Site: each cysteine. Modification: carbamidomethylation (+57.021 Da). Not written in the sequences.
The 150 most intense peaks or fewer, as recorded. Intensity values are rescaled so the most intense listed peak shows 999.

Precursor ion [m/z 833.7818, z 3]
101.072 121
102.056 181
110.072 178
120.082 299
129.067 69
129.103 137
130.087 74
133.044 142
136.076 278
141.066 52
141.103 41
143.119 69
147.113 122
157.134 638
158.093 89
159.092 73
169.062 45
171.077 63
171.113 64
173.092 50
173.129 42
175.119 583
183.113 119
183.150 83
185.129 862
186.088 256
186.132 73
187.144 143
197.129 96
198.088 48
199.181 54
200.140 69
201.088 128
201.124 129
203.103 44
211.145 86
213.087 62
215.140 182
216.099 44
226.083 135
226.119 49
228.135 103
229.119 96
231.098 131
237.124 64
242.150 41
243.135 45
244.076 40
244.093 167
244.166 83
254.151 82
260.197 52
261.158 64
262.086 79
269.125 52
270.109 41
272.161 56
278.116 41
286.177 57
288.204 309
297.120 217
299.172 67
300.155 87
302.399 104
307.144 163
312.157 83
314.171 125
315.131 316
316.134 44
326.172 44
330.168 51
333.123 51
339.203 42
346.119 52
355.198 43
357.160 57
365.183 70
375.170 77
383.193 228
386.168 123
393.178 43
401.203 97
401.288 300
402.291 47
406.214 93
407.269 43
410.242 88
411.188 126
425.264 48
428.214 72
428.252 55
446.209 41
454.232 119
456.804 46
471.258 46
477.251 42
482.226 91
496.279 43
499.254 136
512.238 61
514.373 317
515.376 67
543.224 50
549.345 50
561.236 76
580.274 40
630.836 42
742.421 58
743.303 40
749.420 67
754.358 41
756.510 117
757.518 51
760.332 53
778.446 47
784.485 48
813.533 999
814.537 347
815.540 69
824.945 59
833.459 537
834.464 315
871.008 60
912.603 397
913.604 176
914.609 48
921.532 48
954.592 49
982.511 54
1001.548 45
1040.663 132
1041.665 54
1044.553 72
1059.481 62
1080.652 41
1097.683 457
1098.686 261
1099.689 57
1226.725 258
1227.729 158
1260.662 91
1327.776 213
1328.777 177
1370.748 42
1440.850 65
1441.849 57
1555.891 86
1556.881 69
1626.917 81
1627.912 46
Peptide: LAENACTLADLTEGQVGK[GG]LLIR, probability 0.99
Mods: a diglycine remnant of ubiquitin on K18; Elemental formula: C106H183N31O36S; Bonds covered: 19 of 21; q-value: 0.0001; Taxon: Homo sapiens; Stretches of unproven order: L1-A2, C6-T7
Annotated peaks: 813.533 is y6, 185.129 is b2, 157.134 is a2, 175.119 is y1, 1097.683 is y9, 912.603 is y7, 814.537 is y6 M+1, 514.373 is y4, 315.131 is internal AEN, 288.204 is y2, 401.288 is y3, 1098.686 is y9 M+1, 1226.725 is y10, 186.088 is internal NA, 297.120 is internal AEN-H2O, 1327.776 is y11, 215.140 is internal TL, 102.056 is imm. E, 1328.777 is y11 M+1, 913.604 is y7 M+1, 244.093 is internal EN, 1227.729 is y10 M+1, 187.144 is internal TL-CO, 133.044 is imm. C(cam), 499.254 is b5, 226.083 is internal EN-H2O, 1040.663 is y8, 231.098 is internal TE, 201.124 is internal DL-CO, 201.088 is internal AE, 411.188 is b4-NH3, 314.171 is b3, 386.168 is internal AENA, 101.072 is imm. Q, 756.510 is y5, 228.135 is internal QV, 401.203 is internal TLAD, 229.119 is internal DL, 197.129 is internal TL-H2O, 482.226 is b5-NH3, 158.093 is y1-NH3, 300.155 is internal LAD, 1555.891 is y13, 312.157 is internal DLT-H2O, 1626.917 is y14, 262.086 is internal CT, 375.170 is internal CTL, 186.132 is b2 M+1, 428.214 is b4, 1556.881 is y13 M+1, 815.540 is y6 M+2, 200.140 is internal QV-CO, 515.376 is y4 M+1, 1440.850 is y12, 1059.481 is b10, 213.087 is internal TE-H2O, 286.177 is a3, 357.160 is internal CTL-H2O, 1099.689 is y9 M+2, 1441.849 is y12 M+1, 1041.665 is y8 M+1, 760.332 is b7, 346.119 is internal NAC, 330.168 is internal DLT, 333.123 is internal ACT, 757.518 is y5 M+1, 173.092 is internal AE-CO, 549.345 is y9++, 914.609 is y7 M+2, 402.291 is y3 M+1, 778.446 is y13++, 456.804 is y7++, 1627.912 is y14 M+1, 471.258 is a5, 316.134 is internal AEN M+1, 216.099 is internal EN-CO, 203.103 is internal TE-CO, 407.269 is y6++, 446.209 is internal ACTL, 1080.652 is y9-NH3, 244.076 is internal CT-H2O, 743.303 is b7-NH3

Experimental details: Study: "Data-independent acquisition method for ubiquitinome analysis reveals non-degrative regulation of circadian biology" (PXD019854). The sample analysed here came from Homo sapiens. Sample details: strain: U2OS; material: cells; treatment: MG132 (proteasome inhibitor); dose: 10 µM; time: 4 h; medium: DMEM with 10% fetal bovine serum; extract: diGly (K-ε-GG) antibody enrichment; fraction: pool P1. The digest was prepared with trypsin. The instrument in this experiment was Q Exactive; ions were fragmented by HCD.